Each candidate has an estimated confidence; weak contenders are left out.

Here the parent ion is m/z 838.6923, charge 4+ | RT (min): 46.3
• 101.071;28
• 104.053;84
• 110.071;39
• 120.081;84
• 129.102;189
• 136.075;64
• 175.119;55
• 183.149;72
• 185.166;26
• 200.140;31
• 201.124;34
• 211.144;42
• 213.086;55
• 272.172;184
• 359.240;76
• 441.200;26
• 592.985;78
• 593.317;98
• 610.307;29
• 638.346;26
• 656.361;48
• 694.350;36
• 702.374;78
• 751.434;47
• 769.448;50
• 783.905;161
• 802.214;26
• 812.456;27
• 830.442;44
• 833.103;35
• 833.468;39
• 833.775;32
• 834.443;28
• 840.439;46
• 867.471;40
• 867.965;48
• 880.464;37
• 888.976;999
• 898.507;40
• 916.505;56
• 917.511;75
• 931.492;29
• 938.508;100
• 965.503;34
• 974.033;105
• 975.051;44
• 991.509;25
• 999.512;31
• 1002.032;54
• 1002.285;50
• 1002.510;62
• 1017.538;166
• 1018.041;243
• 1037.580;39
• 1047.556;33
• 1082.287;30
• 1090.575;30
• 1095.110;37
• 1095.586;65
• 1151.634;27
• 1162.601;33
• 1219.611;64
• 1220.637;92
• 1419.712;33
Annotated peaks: 175.119 is y1, 359.240 is y3, 812.456 is y7, 702.374 is y13^2+, 783.905 is y14^2+, 840.439 is y15^2+, 888.976 is y16^2+, 592.985 is y16^3+, 938.508 is y17^2+, 974.033 is y18^2+, 1017.538 is y19^2+, 1095.586 is y21^2+, 656.361 is b6, 769.448 is b7, 916.505 is b8, 1047.556 is b9, 1219.611 is b11, 610.307 is b11^2+, 593.317 is y10-17^2+, 880.464 is y16-17^2+, 965.503 is y18-17^2+, 638.346 is b6-18, 751.434 is b7-18, 898.507 is b8-18, 694.350 is b13-18^2+, 201.124 is a2, 834.443 is precursor-17^4+, 183.149 is int(PI-28), 211.144 is int(PI), 101.071 is immonium Q, 104.053 is immonium M, 120.081 is immonium F, 136.075 is immonium Y, 1018.041 is y19^2+ iso1
Putative peptide: EVDKLALFMDGVSAVPIYGGSSFRPQLDALR (high, 99%)
Calculated monoisotopic mass: 3350.7333 Da | Mass error: +2.0 ppm | Explained intensity: 68% | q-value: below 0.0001 | Neutral mass: 3350.740 Da | Residues whose order the peaks leave open: E1-A6, G19-R24, P25-D28, A29-L30

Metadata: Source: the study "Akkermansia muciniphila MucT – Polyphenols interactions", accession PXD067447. In terms of species, the sample is from Akkermansia muciniphila ATCC BAA-835. Cell pellets lysed by sonication in Tris buffer, proteins reduced, alkylated and trypsin digested; peptides analysed by nanoLC-MS/MS on an nLC1000 with an Orbitrap Exploris 480. Experimental condition: strain: MucT (ATCC BAA-835); material: cells; medium: basal medium; treatment: vehicle control; time: 12 h. The digesting enzyme was trypsin. Recorded with HCD fragmentation (instrument: Orbitrap Exploris 480).